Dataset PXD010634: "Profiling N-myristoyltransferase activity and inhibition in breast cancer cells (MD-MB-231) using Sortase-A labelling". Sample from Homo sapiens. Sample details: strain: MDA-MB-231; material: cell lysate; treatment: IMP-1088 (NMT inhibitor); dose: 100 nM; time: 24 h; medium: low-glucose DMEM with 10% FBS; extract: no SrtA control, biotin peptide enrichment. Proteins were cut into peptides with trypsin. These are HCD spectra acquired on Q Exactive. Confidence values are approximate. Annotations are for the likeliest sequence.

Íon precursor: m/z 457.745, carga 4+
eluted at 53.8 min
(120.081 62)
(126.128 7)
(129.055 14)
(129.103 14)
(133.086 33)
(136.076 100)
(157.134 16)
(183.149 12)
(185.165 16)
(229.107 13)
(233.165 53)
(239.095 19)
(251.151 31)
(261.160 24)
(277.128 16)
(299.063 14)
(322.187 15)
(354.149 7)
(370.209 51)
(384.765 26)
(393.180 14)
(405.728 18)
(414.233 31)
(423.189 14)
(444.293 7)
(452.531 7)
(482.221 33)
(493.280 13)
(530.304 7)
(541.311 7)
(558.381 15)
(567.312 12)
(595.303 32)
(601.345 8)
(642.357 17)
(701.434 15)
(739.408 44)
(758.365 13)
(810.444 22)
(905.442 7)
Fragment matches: imm. Y = 136.076, imm. F = 120.081, int. FI-CO = 233.165, y7++ = 370.209, y7 = 739.408, b4 = 482.221, b5 = 595.303, b2 = 251.151, int. FI = 261.160, y8 = 810.444, y8++ = 405.728, y6 = 642.357, b3 = 322.187, y1-H2O = 129.103, b6 = 758.365, b7 = 905.442, y5 = 541.311
Rank 1: IHAC[Carbamidomethyl]LYFIAPTGHSLK
Posterior probability: 99%
Modified residues: carbamidomethylation on C4; Calculated monoisotopic mass: 1826.9502 Da; Cleavages seen: 10 of 15; Protein match: Septin-11 (SEPTIN11, Q9NVA2); Residues: 147-162; Order not fixed by the main ion series: I1-H2, G12-K16